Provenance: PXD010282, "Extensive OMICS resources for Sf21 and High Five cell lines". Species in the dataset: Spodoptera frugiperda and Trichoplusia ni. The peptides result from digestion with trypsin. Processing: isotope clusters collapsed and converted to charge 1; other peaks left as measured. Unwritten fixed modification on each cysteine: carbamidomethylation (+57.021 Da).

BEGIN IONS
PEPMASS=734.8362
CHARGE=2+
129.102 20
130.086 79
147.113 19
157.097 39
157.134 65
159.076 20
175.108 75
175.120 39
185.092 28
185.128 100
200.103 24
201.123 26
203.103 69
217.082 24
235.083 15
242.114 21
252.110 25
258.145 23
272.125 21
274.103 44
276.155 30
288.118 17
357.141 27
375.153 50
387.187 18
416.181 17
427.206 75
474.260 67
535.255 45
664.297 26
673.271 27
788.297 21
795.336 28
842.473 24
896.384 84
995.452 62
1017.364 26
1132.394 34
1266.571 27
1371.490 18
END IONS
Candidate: TTGDVVTMECVEK
Reliability: 99%
Other contenders: -
Theoretical neutral mass: 1467.6585 Da
Explained intensity: 55%
Bonds covered: 9 of 12
Order taken from the database: G3-D4, C10-V11
Ions assigned:
ion	m/z
y1-H2O	129.102
y1-NH3	130.086
y1	147.113
TG internal	159.076
a2	175.108
b2-H2O	185.092
VT internal	201.123
b2	203.103
b3-H2O	242.114
y2-H2O	258.145
GDV internal	272.125
TGD internal	274.103
y2	276.155
b4-H2O	357.141
b4	375.153
y4	535.255
y5	664.297
y6	795.336
y7	896.384
y8	995.452
y11	1266.571